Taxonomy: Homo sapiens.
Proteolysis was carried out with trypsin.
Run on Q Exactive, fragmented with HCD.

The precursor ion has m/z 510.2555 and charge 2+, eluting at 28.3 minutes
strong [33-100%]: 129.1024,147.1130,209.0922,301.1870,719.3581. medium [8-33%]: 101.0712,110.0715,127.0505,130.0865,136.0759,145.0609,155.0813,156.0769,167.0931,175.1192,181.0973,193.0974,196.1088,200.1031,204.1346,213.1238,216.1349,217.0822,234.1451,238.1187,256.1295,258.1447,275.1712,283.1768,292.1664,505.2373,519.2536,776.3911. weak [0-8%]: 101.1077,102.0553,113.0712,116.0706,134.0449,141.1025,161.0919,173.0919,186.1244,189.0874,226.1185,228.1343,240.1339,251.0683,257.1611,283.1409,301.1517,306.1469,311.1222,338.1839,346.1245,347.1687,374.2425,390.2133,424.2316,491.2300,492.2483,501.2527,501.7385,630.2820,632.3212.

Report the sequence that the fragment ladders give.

Given a precursor m/z of 510.2555 and a charge of 2+, the neutral mass equals 1018.496 Da.

y-ion series, C-terminus onward, starting at 19.018 (water plus a proton):
y1 147.1130: +128.0952 = K
y2 275.1712: +128.0582 = Q
y3 374.2425: +99.0713 = V
y5 632.3212: +258.0787 = a gap consistent with E + E
y6 719.3581: +87.0369 = S
Between the last y ion and the whole peptide (MH+): 300.15 = a gap, left open

These singly charged ions give only part of the sequence: [300.15]S[258.0787]VQK.

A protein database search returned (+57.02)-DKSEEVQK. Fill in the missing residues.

The gap of 300.15 is (+57.02)-DK, calculated 300.143.
The gap of 258.0787 is EE, calculated 258.085.
The whole peptide comes to 1018.493 Da, against 1018.496 measured.

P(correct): 85%
Next best: D(+57.02)KSEEVQK (prob. 5%)
What each peak is (best match): 101.0712 [Imm-Q], 101.1077 [Imm-K], 102.0553 [Imm-E], 129.1024 [y1-18], 130.0865 [y1-17], 145.0609 [a1], 147.1130 [y1], 257.1611 [y2-18], 258.1447 [y2-17], 275.1712 [y2], 283.1409 [b2-18], 301.1517 [b2], 346.1245 [internal SEE], 374.2425 [y3], 424.2316 [y7^2], 501.2527 [parent-18^2], 501.7385 [parent-17^2], 632.3212 [y5], 719.3581 [y6]